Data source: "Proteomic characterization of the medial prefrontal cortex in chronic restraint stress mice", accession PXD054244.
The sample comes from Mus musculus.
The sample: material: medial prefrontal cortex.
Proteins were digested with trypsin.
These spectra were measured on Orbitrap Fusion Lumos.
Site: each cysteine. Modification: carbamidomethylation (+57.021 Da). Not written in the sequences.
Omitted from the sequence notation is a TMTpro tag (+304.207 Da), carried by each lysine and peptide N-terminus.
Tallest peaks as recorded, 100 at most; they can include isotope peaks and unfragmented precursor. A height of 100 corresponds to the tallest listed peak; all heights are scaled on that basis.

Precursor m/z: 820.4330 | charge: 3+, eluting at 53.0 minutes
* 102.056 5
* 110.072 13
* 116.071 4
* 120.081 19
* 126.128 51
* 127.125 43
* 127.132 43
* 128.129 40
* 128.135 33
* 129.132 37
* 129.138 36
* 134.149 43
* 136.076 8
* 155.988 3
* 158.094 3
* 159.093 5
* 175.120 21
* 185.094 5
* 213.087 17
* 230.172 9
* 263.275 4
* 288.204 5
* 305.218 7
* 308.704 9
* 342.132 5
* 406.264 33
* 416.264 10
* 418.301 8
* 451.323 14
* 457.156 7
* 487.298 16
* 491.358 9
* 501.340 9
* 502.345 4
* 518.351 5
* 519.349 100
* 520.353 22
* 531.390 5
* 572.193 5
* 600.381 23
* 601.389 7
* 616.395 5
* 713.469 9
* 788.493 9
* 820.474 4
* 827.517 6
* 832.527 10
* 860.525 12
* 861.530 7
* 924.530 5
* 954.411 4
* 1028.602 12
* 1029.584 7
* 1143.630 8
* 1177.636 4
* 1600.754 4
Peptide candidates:
* TLPPFPDEDDSNNILAQIR | 99%
Modifications: only the fixed ones
Chemical formula: C102[13C]7H172N26[15N]2O36
Monoisotopic mass: 2458.2665 Da
Explained intensity: 83%
Bond coverage: 11 of 18
Source protein: Junction-mediating and -regulatory protein (Jmy, Q9QXM1)
Location: 907-925
Protein's organism: Mus musculus
Order not fixed by the main ion series: P4-F5, P6-N12
Fragment ions: 102.056 immonium E, 120.081 immonium F, 126.128 reporter, 127.125 reporter, 127.132 reporter, 128.129 reporter, 128.135 reporter, 129.132 reporter, 129.138 reporter, 134.149 reporter, 158.094 y(1)-NH3, 175.120 y(1), 185.094 int(PD-CO), 213.087 int(PD), 288.204 y(2), 305.218 tag ion, 342.132 int(PDE), 406.264 b(1), 416.264 y(3), 457.156 int(PDED), 487.298 y(4), 491.358 a(2), 501.340 b(2)-H2O, 502.345 b(2)-H2O+i, 519.349 b(2), 520.353 b(2)+i, 600.381 y(5), 601.389 y(5)+i, 616.395 b(3), 713.469 y(6), 827.517 y(7), 832.527 a(5), 860.525 b(5), 861.530 b(5)+i, 924.530 y(8)-NH3